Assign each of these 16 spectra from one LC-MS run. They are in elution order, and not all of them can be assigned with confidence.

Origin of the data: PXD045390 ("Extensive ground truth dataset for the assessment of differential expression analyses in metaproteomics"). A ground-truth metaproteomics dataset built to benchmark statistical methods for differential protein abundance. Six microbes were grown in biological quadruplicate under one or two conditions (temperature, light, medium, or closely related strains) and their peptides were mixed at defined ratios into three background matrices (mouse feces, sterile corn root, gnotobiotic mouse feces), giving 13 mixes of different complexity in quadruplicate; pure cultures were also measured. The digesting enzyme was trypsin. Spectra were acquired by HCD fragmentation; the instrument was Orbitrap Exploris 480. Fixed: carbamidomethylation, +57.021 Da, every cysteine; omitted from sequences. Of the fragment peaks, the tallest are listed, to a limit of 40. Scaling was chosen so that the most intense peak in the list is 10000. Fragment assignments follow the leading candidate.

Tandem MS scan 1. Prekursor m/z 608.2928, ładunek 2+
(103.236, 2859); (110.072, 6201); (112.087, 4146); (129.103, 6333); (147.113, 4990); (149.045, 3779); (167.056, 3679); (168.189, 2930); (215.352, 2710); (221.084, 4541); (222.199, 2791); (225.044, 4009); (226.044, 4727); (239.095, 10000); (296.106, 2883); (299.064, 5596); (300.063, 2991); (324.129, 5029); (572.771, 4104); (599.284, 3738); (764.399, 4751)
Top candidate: none found

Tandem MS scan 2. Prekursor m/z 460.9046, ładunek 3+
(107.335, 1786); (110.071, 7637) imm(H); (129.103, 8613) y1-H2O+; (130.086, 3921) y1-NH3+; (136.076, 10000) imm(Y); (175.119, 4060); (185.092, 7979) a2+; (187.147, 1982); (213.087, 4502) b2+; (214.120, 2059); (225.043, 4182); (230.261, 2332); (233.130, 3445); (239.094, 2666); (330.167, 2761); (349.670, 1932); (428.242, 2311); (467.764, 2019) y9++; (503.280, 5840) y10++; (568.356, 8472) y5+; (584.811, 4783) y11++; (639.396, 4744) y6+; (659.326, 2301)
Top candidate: DPYAASHAPRPAK
Match confidence: 90%

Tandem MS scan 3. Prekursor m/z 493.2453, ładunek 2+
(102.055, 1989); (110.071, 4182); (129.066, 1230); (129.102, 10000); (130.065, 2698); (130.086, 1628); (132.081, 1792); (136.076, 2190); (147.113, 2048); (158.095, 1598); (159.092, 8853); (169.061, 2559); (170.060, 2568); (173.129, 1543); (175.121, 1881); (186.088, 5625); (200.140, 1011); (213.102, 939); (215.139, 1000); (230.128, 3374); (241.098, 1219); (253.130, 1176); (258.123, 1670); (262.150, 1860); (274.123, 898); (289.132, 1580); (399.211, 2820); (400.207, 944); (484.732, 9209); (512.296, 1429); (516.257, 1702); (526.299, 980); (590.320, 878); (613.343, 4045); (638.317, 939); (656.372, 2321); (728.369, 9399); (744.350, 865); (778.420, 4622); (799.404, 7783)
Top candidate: none found

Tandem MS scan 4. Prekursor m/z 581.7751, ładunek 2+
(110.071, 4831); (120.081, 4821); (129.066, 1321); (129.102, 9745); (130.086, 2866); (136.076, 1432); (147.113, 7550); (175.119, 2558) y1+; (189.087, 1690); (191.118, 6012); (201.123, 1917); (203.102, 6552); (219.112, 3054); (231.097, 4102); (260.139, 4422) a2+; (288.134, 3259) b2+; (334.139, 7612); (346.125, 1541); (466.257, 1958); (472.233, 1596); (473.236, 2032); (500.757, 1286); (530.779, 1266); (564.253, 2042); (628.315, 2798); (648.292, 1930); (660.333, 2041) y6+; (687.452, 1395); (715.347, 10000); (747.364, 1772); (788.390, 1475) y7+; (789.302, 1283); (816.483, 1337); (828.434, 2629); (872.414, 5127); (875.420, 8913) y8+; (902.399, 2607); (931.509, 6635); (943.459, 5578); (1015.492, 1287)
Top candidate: TWSQTTPGER
Match confidence: 75%
Alternatives: something unlisted (25%)
Probable co-eluting peptide: TEDEAKDIIK/2 at m/z 581.30, with y1+ (147.113); b2+ (231.097); b3+ (346.125); y7+ (816.483); y8+ (931.509); b9+ (1015.492)

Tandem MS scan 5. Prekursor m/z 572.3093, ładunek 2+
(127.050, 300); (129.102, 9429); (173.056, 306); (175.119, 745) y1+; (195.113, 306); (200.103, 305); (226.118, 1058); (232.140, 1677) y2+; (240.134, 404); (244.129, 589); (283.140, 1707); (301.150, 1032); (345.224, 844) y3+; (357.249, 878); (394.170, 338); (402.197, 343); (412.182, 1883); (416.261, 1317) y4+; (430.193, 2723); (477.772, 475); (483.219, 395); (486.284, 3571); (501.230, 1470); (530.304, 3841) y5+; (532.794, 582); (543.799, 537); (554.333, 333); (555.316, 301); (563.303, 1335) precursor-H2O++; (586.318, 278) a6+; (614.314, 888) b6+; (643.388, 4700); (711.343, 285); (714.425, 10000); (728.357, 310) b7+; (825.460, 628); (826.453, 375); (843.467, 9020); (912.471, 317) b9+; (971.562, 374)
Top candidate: SIADQVNAIGR
Match confidence: 65%
Alternatives: something unlisted (35%)

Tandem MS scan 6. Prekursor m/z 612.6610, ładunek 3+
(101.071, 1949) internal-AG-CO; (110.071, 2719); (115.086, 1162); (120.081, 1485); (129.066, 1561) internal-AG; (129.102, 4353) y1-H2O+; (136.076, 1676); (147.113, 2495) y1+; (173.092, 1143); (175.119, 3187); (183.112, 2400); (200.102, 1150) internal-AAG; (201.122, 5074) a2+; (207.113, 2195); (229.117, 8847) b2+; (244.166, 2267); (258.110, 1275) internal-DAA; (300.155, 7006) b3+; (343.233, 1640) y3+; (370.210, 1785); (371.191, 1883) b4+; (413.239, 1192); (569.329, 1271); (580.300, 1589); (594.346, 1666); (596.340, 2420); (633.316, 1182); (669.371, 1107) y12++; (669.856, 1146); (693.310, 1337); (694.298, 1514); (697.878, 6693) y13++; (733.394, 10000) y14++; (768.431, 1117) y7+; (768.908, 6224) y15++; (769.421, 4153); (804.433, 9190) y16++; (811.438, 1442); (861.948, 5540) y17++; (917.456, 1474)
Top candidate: LDAAAGNGELRPGRDPVK
Match confidence: 99%

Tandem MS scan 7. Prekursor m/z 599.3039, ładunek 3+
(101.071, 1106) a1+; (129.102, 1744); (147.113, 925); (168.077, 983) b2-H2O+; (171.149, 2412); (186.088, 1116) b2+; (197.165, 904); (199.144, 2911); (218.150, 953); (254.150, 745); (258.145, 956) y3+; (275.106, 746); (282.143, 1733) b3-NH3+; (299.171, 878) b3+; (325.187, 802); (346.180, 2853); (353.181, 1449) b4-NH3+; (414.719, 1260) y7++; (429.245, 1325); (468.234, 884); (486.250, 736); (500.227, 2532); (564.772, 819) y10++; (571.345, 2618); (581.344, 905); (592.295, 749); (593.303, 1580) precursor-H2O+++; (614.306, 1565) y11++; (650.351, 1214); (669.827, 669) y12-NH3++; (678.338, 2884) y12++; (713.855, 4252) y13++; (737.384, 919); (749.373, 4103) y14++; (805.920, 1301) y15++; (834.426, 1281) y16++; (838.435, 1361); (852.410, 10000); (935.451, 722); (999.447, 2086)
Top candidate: QGLAAQVNADERREPAA
Match confidence: 99%
Probable co-eluting peptide: VVM[+15.9949]PYTASDAK/2 at m/z 599.30, with y1+ (147.113); b2+ (199.144); y2+ (218.150); b3+ (346.180); y6+ (592.295); y8+ (852.410); y9+ (999.447)

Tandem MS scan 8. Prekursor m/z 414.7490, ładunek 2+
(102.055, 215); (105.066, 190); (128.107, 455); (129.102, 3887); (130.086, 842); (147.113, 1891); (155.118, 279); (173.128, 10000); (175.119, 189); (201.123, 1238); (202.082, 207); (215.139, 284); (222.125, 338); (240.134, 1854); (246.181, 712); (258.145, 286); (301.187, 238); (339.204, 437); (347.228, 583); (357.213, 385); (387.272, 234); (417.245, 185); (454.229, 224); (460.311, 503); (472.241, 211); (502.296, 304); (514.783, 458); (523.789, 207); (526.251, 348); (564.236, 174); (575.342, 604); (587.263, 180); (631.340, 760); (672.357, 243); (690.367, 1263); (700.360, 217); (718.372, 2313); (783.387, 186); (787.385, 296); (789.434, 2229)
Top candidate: not identified

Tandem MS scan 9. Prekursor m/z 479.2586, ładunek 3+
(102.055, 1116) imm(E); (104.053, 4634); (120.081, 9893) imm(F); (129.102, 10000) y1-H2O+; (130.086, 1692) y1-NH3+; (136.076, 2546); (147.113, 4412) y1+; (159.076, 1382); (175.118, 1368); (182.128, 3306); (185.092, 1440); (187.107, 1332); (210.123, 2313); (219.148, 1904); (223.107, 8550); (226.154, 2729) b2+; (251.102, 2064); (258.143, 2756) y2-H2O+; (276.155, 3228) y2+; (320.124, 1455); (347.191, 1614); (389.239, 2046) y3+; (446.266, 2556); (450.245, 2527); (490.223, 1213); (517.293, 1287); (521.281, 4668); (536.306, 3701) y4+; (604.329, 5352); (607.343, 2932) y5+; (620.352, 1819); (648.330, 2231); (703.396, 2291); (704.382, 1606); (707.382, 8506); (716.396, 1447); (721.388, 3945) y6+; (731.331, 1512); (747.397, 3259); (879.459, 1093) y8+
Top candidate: PKPSFGTNAFIEK
Match confidence: 90%
Probable co-eluting peptide: SYSVAGFAR/2 at m/z 479.24, with y1+ (175.118); b2+ (251.102); y4+ (450.245); y5+ (521.281); y6+ (620.352); y7+ (707.382)

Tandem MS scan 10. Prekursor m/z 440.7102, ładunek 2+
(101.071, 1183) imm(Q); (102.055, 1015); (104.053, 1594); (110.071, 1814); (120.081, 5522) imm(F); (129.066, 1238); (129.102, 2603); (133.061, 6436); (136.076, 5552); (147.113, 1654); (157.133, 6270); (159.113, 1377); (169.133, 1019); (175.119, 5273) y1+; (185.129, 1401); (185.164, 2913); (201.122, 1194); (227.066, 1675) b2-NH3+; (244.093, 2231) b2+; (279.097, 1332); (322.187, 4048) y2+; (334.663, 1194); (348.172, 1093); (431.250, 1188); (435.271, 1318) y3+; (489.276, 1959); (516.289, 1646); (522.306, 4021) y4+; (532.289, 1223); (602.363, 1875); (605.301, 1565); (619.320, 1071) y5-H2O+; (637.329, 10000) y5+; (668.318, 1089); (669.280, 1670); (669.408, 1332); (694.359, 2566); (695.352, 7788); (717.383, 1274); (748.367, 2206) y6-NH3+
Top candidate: DQDSIFR
Match confidence: 90%

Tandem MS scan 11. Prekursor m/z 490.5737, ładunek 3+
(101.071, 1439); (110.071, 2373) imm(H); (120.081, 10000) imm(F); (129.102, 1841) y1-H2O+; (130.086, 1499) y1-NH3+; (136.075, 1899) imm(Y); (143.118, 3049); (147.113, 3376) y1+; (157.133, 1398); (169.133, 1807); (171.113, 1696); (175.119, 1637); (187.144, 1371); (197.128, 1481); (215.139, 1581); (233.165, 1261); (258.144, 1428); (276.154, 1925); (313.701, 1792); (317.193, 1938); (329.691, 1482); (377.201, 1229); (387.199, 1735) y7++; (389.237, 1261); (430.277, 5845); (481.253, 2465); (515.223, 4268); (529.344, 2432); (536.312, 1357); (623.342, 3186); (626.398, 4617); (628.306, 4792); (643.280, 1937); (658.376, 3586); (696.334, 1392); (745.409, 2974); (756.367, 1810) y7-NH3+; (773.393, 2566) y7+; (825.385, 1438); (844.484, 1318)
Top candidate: DGFIYTPHYAASK
Match confidence: 40%
Alternatives: something unlisted (60%)
Probable co-eluting peptide: HYDVIVSPAITEK/3 at m/z 491.26, with y2+ (276.154); y3+ (377.201); b4+ (515.223); b5+ (628.306); y6+ (658.376); y7+ (745.409)

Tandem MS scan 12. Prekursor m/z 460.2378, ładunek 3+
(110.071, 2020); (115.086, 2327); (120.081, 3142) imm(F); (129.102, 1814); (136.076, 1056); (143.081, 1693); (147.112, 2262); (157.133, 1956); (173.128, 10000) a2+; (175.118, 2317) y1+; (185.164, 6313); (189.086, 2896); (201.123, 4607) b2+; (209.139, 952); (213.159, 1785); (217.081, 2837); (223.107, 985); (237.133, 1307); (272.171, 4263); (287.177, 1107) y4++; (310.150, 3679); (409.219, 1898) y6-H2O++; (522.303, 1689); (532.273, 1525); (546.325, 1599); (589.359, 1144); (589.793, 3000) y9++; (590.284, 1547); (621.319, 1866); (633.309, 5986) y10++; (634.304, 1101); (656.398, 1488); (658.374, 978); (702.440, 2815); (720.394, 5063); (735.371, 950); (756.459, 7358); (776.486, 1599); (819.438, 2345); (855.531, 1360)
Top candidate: LSDEVFDRLER
Match confidence: 85%
Alternatives: something unlisted (15%)
Probable co-eluting peptide: VLTAHVPLSLAQK/3 at m/z 459.61, with y1+ (147.112); b2+ (213.159); b5+ (522.303); y5+ (546.325); y7+ (756.459); y8+ (855.531)

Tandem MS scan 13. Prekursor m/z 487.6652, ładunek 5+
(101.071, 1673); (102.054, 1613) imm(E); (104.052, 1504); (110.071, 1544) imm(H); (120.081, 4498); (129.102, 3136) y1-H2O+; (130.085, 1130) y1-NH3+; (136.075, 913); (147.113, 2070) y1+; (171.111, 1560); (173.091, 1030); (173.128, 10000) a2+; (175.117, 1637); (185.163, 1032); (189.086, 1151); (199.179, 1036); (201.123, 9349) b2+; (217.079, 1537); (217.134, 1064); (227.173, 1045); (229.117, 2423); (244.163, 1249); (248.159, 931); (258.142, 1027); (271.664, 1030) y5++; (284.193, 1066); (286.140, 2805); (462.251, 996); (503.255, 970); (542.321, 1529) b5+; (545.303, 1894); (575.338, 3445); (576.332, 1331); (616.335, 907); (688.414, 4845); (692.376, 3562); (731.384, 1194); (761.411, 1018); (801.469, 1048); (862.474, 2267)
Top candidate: TVDILSEIDKGRAEDLHPLANK
Match confidence: 60%
Alternatives: something unlisted (40%)

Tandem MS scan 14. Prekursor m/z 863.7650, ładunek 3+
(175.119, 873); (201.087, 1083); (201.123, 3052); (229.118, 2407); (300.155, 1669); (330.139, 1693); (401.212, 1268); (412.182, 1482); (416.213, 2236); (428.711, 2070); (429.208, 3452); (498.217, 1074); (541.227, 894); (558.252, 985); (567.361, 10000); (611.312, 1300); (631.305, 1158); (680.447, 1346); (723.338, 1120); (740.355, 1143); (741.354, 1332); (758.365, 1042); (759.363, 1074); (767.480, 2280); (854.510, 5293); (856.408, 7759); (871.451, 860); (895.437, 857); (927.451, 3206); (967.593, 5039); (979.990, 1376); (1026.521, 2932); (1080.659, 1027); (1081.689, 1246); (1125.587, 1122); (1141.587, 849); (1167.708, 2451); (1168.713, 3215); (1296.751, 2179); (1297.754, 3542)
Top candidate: none found
Seems to contain ions of: TGGNVESILSSLPPVVR/2 at m/z 862.98, with y1+ (175.119); b4+ (330.139); b5+ (429.208); b6+ (558.252); y5+ (567.361); y6+ (680.447); b8+ (758.365); y7+ (767.480); y8+ (854.510); b9+ (871.451); y9+ (967.593); y11+ (1167.708); y12+ (1296.751)

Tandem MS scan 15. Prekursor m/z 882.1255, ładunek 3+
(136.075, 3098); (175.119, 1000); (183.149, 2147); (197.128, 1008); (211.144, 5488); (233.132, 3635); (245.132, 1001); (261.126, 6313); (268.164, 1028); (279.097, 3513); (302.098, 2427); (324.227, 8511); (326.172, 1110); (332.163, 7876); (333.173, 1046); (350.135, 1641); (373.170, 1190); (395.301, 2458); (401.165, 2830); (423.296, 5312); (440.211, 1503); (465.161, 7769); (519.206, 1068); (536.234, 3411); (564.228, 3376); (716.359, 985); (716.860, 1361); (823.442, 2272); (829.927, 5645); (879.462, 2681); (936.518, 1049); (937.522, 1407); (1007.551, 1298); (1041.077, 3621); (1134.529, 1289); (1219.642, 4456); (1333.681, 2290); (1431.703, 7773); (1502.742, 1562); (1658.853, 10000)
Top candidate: no reliable match

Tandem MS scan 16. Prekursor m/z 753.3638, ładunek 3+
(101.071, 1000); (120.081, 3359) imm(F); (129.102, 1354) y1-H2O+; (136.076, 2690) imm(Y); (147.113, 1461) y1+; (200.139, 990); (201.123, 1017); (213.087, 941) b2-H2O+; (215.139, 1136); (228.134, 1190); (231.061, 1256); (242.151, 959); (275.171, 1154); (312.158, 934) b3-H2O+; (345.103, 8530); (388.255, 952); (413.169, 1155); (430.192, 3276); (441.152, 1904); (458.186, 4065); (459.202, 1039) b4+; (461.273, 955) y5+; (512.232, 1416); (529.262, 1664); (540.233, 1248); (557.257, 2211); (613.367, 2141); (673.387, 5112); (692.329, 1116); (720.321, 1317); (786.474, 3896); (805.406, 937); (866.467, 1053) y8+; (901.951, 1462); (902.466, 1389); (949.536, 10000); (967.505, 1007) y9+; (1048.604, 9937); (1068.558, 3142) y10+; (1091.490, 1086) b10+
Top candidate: ETVEWFAGNGVTTLYELGSGK
Match confidence: 90%